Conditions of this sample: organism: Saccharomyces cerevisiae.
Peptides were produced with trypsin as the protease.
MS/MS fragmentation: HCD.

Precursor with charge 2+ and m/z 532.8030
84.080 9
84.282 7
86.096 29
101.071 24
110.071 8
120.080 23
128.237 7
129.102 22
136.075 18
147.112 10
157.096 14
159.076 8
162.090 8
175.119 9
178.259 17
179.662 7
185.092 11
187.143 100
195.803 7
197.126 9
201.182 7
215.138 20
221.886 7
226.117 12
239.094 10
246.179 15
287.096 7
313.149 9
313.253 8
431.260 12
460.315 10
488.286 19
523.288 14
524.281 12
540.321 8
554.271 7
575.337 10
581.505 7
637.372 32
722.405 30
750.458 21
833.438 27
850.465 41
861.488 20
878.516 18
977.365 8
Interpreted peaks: 84.08 [K-NH3 immonium], 86.10 [L/I immonium], 101.07 [Q immonium], 120.08 [F immonium], 129.10 [y1-H2O+], 147.11 [y1+], 187.14 [a2+], 197.13 [b2-H2O+], 215.14 [b2+], 246.18 [y2+], 460.32 [y4+], 575.34 [y5+], 722.41 [y6+], 833.44 [y7-NH3+], 850.47 [y7+]
Candidate: TIQFDTLVK (99%)
PTMs: none; Molecular formula: C49H81N11O15; Precursor error: +0.1 ppm; Explained intensity: 51%; Bonds covered: 6 of 8; Precursor neutral mass: 1063.591 Da